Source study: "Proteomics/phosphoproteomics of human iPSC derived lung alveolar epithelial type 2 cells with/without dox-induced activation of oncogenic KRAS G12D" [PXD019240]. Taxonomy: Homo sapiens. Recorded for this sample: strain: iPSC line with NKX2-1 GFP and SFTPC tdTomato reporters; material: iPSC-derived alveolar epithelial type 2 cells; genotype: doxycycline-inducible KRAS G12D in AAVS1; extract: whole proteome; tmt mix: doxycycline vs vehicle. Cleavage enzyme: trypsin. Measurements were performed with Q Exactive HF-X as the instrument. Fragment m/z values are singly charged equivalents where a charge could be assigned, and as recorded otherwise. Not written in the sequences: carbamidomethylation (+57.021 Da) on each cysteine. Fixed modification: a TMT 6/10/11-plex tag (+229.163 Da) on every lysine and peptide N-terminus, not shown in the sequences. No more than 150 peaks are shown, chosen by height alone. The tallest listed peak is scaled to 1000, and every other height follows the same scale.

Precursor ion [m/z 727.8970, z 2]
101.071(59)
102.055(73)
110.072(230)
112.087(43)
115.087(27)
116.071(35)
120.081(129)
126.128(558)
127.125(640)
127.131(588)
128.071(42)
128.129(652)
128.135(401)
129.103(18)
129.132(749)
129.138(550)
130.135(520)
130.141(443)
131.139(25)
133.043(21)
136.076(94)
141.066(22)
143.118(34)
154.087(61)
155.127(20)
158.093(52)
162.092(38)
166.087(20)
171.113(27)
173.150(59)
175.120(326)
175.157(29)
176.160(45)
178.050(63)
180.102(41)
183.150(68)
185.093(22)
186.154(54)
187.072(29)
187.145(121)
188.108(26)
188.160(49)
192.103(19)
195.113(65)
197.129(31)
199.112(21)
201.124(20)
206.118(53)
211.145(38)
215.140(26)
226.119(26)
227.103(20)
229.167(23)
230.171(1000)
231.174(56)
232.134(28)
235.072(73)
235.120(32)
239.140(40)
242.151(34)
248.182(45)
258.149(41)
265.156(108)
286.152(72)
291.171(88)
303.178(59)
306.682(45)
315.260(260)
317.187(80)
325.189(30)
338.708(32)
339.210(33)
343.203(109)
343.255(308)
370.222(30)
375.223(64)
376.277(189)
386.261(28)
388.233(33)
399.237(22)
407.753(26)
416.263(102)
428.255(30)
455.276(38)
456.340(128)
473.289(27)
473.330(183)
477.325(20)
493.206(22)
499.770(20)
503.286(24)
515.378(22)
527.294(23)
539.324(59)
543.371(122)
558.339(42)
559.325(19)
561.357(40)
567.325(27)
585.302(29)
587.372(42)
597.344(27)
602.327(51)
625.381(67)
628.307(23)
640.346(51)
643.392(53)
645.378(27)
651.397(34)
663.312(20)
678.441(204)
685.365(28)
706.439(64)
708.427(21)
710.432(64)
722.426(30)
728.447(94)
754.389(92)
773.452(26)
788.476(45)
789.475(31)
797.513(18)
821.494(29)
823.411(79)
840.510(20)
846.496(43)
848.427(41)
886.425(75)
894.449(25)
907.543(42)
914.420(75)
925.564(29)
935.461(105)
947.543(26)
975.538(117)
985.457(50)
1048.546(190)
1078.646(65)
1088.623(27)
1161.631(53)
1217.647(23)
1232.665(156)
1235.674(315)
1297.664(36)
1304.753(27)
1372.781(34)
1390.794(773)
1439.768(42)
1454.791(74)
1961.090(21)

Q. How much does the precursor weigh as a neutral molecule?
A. (m/z − 1.00728) × 2 = 1453.779 Da.

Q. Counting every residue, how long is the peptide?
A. The peptide has 10 residues.

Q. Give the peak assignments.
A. 175.12 is y1; 303.18 is y2; 416.26 is y3; 602.33 is y5; 343.26 is b1; 456.34 is b2; 543.37 is b3; 706.44 is b4; 158.09 is y1-NH3; 286.15 is y2-NH3; 399.24 is y3-NH3; 527.29 is y4-H2O; 585.30 is y5-NH3; 685.37 is y6-CH4SO; 848.43 is y7-CH4SO; 935.46 is y8-CH4SO; 1048.55 is y9-CH4SO; 789.48 is b5-CH4SO; 846.50 is b6-CH4SO; 975.54 is b7-CH4SO; 1088.62 is b8-CH4SO; 315.26 is a1; 515.38 is a3; 678.44 is a4; 1454.79 is p; 101.07 is immonium Q; 102.06 is immonium E; 112.09 is immonium R-NH3; 136.08 is immonium Y; 230.17 is whole tag; 126.13 is reporter; 127.13 is reporter; 127.13 is reporter; 128.13 is reporter; 128.14 is reporter; 129.13 is reporter; 129.14 is reporter; 130.14 is reporter; 130.14 is reporter; 131.14 is reporter; 231.17 is whole tag isotope

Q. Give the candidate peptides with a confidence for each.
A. ILSYM[+15.9949]GELQR
Confidence: confident, 99%

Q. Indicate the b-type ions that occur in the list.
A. b1, b2, b3 and b4.

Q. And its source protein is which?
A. Rhotekin (RTKN, Q9BST9), residues 82 to 91.

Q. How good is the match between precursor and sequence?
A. Calculated m/z 727.8974 implies an error of -0.5 ppm.